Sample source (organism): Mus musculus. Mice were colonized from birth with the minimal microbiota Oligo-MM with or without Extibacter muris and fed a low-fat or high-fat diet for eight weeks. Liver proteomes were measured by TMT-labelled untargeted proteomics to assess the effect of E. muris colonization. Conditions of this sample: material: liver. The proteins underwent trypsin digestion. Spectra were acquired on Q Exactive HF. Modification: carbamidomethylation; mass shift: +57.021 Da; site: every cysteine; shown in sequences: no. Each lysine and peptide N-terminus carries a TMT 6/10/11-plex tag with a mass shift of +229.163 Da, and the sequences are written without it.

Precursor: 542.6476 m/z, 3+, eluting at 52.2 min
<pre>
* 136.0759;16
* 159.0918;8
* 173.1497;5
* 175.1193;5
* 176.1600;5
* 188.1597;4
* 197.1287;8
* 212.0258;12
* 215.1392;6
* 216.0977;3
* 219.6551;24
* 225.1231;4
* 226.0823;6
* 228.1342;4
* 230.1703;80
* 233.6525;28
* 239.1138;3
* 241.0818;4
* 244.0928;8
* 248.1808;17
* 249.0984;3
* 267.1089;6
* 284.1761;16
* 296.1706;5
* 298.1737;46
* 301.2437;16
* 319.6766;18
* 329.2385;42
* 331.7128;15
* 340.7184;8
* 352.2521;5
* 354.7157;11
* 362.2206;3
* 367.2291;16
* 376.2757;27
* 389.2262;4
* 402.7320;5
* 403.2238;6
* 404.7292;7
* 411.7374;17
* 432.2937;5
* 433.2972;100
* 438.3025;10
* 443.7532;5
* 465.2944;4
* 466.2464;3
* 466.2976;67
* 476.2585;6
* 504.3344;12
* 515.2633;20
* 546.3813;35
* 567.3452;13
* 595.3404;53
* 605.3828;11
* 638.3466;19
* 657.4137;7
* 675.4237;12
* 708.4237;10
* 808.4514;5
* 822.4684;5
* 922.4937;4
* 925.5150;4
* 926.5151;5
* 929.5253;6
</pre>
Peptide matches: {"VHELNEEIGK": "99%"}
Molecular formula: C66[13C]8H122N16[15N]2O22; Error: +1.2 ppm; Share of listed intensity explained: 66%; Cleavages seen: 9 of 9; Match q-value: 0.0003
Annotated peaks:
  216.0977 internal NE-CO
  226.0823 internal NE-H2O
  228.1342 internal LN
  230.1703 cleaved tag
  233.6525 b2 2+
  239.1138 internal HE-CO
  244.0928 internal NE
  249.0984 internal HE-H2O
  267.1089 internal HE
  298.1737 b3 2+
  301.2437 a1
  329.2385 b1
  354.7157 b4 2+
  376.2757 y1
  403.2238 b5-NH3 2+
  411.7374 b5 2+
  433.2972 y2
  438.3025 a2
  466.2976 b2
  476.2585 b6 2+
  546.3813 y3
  567.3452 a3
  595.3404 b3
  657.4137 y4-H2O
  675.4237 y4
  708.4237 b4
  822.4684 b5